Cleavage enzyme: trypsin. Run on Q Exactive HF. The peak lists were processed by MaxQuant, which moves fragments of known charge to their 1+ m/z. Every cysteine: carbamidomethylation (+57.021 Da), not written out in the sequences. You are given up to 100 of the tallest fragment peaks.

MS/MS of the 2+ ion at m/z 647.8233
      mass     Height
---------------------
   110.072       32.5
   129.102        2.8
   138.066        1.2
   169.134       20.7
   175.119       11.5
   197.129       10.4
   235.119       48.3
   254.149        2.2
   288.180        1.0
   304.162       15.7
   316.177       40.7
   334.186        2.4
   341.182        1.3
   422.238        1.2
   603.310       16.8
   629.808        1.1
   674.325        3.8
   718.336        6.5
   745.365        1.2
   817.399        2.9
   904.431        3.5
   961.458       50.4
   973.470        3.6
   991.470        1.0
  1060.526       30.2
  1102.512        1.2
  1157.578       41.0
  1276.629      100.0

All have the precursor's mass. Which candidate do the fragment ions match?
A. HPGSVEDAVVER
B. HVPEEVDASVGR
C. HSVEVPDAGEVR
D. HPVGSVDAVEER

(D)

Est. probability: 99%
Ion assignments: 175.119 = y1, 304.162 = y2, 603.310 = y5, 718.336 = y6, 817.399 = y7, 904.431 = y8, 961.458 = y9, 1060.526 = y10, 1157.578 = y11, 235.119 = b2, 334.186 = b3, 316.177 = b3-H2O, 674.325 = b7-H2O, 745.365 = b8-H2O, 973.470 = b10-H2O, 1102.512 = b11-H2O, 169.134 = PV-CO internal, 197.129 = PV internal, 254.149 = PVG internal, 341.182 = PVGS internal, 110.072 = immonium H